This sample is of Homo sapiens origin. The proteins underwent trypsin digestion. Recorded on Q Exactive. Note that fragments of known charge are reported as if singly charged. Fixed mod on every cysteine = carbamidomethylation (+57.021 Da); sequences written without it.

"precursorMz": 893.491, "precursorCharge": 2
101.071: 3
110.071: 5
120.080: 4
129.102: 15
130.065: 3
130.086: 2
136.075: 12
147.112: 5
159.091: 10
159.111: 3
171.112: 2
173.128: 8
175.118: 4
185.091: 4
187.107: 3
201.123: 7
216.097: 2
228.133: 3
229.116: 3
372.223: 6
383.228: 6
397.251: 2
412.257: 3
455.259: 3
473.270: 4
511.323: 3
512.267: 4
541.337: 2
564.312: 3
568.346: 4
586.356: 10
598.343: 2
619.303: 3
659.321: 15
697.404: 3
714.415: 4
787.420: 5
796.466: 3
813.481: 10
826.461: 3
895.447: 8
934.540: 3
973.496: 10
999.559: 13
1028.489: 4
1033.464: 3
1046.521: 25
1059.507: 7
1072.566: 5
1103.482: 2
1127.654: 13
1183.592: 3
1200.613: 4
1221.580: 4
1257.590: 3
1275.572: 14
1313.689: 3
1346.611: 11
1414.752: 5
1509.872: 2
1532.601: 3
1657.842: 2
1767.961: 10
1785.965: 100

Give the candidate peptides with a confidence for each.
KSGVTIQVWKPSVVEE
Conf.: very high
Other contenders: none found

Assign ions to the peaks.
1785.97 [parent]; 659.32 [y6]; 1127.65 [b10]; 999.56 [b9]; 973.50 [y8]; 586.36 [b6]; 159.09 [imm W]; 813.48 [b8]; 383.23 [int. PSVV]; 372.22 [b4]; 1414.75 [y12]; 787.42 [y7]; 1072.57 [y9]; 512.27 [int. PSVVE]; 568.35 [b6-H2O]; 473.27 [b5]; 1200.61 [y10]; 714.42 [b7]; 455.26 [b5-H2O]; 101.07 [imm Q]; 1183.59 [y10-NH3]; 412.26 [int. KPSV]; 1509.87 [b14]

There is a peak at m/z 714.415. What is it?
Ion: b7. m/z: 714.415. Corresponds to the first 7 residues (KSGVTIQ), charge 1+.

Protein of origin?
Synaptopodin-2 (SYNPO2, Q9UMS6), residues 1078 to 1093.